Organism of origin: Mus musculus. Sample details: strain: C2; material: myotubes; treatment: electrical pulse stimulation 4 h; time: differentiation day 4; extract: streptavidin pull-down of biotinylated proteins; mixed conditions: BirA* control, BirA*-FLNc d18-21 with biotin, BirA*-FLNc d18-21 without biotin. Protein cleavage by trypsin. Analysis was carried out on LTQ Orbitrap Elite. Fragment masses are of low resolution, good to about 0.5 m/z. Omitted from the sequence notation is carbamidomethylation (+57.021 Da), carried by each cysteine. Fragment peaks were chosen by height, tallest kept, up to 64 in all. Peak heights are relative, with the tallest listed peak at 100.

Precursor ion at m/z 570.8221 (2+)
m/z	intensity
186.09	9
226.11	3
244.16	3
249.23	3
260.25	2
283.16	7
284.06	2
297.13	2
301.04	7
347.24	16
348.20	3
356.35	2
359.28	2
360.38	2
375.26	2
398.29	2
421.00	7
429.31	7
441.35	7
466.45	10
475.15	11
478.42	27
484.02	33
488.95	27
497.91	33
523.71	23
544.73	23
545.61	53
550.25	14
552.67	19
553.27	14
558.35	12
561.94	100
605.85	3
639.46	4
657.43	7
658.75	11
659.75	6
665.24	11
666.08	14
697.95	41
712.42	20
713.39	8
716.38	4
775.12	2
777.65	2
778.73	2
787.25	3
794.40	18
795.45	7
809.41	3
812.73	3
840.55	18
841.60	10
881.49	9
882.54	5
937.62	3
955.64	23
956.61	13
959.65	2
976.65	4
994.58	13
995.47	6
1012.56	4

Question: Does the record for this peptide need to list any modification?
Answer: None.

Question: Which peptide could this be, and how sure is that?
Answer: GKDKEVHSIK
Match probability: 0.99

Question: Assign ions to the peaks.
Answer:
260.25 → y_2
347.24 → y_3
712.42 → y_6
840.55 → y_7
421.00 → y_7++
955.64 → y_8
478.42 → y_8++
186.09 → b_2
301.04 → b_3
429.31 → b_4
558.35 → b_5
657.43 → b_6
794.40 → b_7
881.49 → b_8
994.58 → b_9
497.91 → b_9++
937.62 → y_8-H2O
283.16 → b_3-H2O
639.46 → b_6-H2O
976.65 → b_9-H2O
561.94 → parent-H2O++
713.39 → y_6 iso1
795.45 → b_7 iso1
841.60 → y_7 iso1
882.54 → b_8 iso1
956.61 → y_8 iso1
995.47 → b_9 iso1

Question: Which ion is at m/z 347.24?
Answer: Ion y_3 is the peak at m/z 347.24: the last 3 residues (SIK), charge 1+.

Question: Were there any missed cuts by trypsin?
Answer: 2 missed, following K2 and K4.

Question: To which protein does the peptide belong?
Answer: Serine/Arginine-related protein 53 (Rsrc1, Q9DBU6), residues 154 to 163.

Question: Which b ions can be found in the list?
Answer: b2, b3, b4, b5, b6, b7, b8 and b9.